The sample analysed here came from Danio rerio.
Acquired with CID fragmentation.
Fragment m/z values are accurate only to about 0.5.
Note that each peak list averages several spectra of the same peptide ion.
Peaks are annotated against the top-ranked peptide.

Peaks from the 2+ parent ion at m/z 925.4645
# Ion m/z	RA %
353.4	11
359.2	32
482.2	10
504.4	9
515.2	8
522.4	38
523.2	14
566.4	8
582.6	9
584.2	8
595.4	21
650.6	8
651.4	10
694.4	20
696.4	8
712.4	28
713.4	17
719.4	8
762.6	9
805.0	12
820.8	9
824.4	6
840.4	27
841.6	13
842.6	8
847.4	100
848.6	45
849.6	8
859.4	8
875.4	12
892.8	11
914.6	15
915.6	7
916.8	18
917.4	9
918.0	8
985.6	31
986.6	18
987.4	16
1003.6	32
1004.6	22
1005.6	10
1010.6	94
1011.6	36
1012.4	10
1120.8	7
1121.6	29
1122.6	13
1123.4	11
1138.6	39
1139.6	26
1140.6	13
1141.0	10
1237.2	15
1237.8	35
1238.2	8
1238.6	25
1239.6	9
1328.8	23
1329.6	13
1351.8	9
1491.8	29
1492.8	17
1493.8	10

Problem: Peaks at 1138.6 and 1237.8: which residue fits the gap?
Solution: gap=99.2; residue=valine (V); residue mass=99.1

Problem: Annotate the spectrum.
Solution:
359.2: y3 +PDK
522.4: y4 +Y
651.4: y5 +E
847.4: y7 +PV
1010.6: y8 +Y
1138.6: y9 +Q
1237.8: y10 +V
712.4: b6
840.4: b7 +Q
1003.6: b8 +Y
1328.8: b11 +PVE
1491.8: b12 +Y
504.4: y4-H2O
1120.8: y9-H2O
1121.6: y9-NH3
353.4: b3-H2O
482.2: b4-H2O
595.4: b5-H2O
694.4: b6-H2O
985.6: b8-H2O
916.8: precursor-H2O++
841.6: b7 M+1
848.6: y7 M+1
986.6: b8-H2O M+1
1004.6: b8 M+1
1011.6: y8 M+1
1122.6: y9-NH3 M+1
1139.6: y9 M+1
1492.8: b12 M+1

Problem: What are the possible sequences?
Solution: ELQELVQYPVEYPDK
Assignment confidence: 99%

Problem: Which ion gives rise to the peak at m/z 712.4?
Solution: Peak m/z 712.4 -> b6: the first 6 residues (ELQELV), charge 1+.

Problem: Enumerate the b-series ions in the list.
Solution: b6, b7, b8, b11 and b12.